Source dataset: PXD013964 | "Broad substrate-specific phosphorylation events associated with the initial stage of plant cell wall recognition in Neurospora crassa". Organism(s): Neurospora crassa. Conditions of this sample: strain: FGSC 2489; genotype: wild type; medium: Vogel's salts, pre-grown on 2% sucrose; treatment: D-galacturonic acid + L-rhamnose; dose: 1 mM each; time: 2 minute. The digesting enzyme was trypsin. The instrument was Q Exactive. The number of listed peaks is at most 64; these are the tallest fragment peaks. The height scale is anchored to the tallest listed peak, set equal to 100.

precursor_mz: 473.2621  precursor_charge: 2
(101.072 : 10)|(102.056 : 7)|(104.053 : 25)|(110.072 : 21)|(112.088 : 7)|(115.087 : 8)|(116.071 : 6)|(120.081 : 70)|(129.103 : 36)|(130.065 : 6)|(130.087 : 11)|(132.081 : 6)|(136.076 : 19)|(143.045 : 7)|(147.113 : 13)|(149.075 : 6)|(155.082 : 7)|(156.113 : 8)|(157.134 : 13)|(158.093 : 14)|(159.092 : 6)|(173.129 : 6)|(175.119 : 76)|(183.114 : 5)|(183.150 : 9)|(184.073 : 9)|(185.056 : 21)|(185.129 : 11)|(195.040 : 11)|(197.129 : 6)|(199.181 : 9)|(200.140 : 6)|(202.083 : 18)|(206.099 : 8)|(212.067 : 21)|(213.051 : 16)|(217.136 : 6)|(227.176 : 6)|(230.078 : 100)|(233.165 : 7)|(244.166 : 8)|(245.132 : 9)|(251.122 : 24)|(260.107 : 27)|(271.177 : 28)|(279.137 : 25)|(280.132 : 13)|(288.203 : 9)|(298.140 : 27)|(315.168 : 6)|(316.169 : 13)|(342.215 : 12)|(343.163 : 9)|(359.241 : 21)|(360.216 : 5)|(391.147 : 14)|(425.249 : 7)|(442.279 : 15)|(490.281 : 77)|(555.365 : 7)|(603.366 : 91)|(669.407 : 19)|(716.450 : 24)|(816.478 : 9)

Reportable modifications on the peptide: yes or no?
No, nothing to report.

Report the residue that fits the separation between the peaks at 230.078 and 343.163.
The gap is 113.085, which matches leucine or isoleucine (L/I), residue mass 113.084.

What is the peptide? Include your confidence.
#1 DNILMAIR	99%

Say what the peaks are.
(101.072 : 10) [?]|(102.056 : 7) [?]|(104.053 : 25) [imm(M)]|(110.072 : 21) [?]|(112.088 : 7) [imm(R-NH3)]|(115.087 : 8) [?]|(116.071 : 6) [?]|(120.081 : 70) [?]|(129.103 : 36) [?]|(130.065 : 6) [?]|(130.087 : 11) [?]|(132.081 : 6) [?]|(136.076 : 19) [?]|(143.045 : 7) [?]|(147.113 : 13) [?]|(149.075 : 6) [?]|(155.082 : 7) [?]|(156.113 : 8) [?]|(157.134 : 13) [int AI-CO]|(158.093 : 14) [y1-NH3]|(159.092 : 6) [?]|(173.129 : 6) [?]|(175.119 : 76) [y1]|(183.114 : 5) [?]|(183.150 : 9) [?]|(184.073 : 9) [?]|(185.056 : 21) [?]|(185.129 : 11) [int AI]|(195.040 : 11) [?]|(197.129 : 6) [?]|(199.181 : 9) [int IL-CO]|(200.140 : 6) [?]|(202.083 : 18) [a2]|(206.099 : 8) [?]|(212.067 : 21) [b2-H2O]|(213.051 : 16) [b2-NH3]|(217.136 : 6) [int LM-CO]|(227.176 : 6) [int IL]|(230.078 : 100) [b2]|(233.165 : 7) [?]|(244.166 : 8) [?]|(245.132 : 9) [int LM]|(251.122 : 24) [?]|(260.107 : 27) [?]|(271.177 : 28) [y2-NH3]|(279.137 : 25) [?]|(280.132 : 13) [?]|(288.203 : 9) [y2]|(298.140 : 27) [?]|(315.168 : 6) [a3]|(316.169 : 13) [int LMA]|(342.215 : 12) [y3-NH3]|(343.163 : 9) [b3]|(359.241 : 21) [y3]|(360.216 : 5) [?]|(391.147 : 14) [?]|(425.249 : 7) [?]|(442.279 : 15) [?]|(490.281 : 77) [y4]|(555.365 : 7) [?]|(603.366 : 91) [y5]|(669.407 : 19) [?]|(716.450 : 24) [y6]|(816.478 : 9) [?]

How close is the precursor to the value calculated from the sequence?
The error is -1.8 ppm relative to the theoretical m/z of 473.2629.

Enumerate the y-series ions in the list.
y1, y2, y3, y4, y5 and y6.

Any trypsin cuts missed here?
None present.